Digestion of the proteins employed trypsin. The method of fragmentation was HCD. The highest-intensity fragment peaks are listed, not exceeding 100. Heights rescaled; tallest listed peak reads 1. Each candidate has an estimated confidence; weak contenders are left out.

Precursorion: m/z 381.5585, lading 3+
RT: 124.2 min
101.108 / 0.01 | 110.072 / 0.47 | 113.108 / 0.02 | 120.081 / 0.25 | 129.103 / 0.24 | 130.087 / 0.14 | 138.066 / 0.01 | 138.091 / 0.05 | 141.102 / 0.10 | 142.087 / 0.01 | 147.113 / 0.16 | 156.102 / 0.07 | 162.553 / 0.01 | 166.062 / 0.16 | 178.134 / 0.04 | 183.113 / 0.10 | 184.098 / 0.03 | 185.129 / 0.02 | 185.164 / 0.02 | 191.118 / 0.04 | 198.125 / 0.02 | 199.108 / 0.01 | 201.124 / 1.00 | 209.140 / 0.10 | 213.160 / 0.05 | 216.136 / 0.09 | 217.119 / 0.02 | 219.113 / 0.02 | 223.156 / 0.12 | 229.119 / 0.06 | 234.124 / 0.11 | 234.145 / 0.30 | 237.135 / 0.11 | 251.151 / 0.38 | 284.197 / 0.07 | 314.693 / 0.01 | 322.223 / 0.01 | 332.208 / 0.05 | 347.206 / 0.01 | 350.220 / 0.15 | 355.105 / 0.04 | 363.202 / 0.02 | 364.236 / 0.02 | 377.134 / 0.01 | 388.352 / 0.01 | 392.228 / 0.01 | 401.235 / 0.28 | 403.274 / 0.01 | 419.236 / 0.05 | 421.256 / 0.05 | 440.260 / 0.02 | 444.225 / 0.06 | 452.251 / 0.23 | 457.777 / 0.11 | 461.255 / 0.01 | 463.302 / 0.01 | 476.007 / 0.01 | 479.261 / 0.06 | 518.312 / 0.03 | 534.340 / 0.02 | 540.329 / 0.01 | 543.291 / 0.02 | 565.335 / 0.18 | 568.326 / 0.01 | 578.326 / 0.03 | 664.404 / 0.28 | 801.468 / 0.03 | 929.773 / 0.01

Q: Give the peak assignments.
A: imm. K 101.11; imm. H 110.07; imm. F 120.08; y1-H2O+ 129.10; y1-NH3+ 130.09; y1+ 147.11; internal LA 185.13; internal VL-CO 185.16; internal AF-CO 191.12; a2+ 201.12; internal HV-CO 209.14; internal VL 213.16; y2-H2O+ 216.14; y2-NH3+ 217.12; internal AF 219.11; internal LH-CO 223.16; b2+ 229.12; y2+ 234.15; internal HV 237.14; internal LH 251.15; internal VLA 284.20; internal LHV 350.22; y3-H2O+ 363.20; internal LLH 364.24; y7-H2O++ 392.23; y7++ 401.24; internal HVLA 421.26; y4+ 452.25; y8++ 457.78; b4-H2O+ 461.26; internal LLHV 463.30; b4+ 479.26; y5+ 565.34; b5+ 578.33; y6+ 664.40; y7+ 801.47

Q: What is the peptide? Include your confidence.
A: DLLHVLAFSK
Estimated confidence: 99%